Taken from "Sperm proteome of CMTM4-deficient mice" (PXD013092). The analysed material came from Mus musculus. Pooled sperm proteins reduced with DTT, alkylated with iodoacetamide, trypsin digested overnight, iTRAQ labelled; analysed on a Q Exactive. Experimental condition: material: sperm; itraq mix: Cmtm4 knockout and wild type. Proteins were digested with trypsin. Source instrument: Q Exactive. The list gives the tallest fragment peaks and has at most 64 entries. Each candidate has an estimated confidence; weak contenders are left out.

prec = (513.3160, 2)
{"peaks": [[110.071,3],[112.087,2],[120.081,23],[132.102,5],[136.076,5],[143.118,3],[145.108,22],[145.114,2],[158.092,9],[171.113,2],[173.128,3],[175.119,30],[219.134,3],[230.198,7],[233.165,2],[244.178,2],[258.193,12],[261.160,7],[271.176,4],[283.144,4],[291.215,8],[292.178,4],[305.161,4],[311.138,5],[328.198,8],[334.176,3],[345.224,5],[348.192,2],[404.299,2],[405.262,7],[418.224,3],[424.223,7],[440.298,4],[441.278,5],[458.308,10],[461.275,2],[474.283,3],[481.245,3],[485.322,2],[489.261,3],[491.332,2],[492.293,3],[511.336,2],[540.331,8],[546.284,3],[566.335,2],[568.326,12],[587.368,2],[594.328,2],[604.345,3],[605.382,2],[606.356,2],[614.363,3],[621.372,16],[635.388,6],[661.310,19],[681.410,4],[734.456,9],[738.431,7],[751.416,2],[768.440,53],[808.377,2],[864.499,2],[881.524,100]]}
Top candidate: [iTRAQ4plex]-IFYIGLR
Probability: 50%
Close rivals: [iTRAQ4plex]-LFYLGIR, 50%
Mass alone cannot separate the I and L versions.
Measured neutral mass: 1024.617 Da
Peak labels for the leading candidate: 768.440 = y6, 175.119 = y1, 120.081 = Imm-F, 145.108 = intact tag, 621.372 = y5, 568.326 = b3, 258.193 = b1, 458.308 = y4, 158.092 = y1-NH3, 328.198 = y3-NH3, 540.331 = a3, 424.223 = internal-FYI, 230.198 = a1, 738.431 = b5, 405.262 = b2, 441.278 = y4-NH3, 345.224 = y3, 136.076 = Imm-Y, 311.138 = internal-FY, 271.176 = y2-NH3, 283.144 = internal-FY-CO, 440.298 = y4-H2O, 681.410 = b4, 481.245 = internal-FYIG, 143.118 = internal-IG-CO, 604.345 = y5-NH3, 334.176 = internal-YIG, 171.113 = internal-IG, 751.416 = y6-NH3, 112.087 = Imm-R-NH3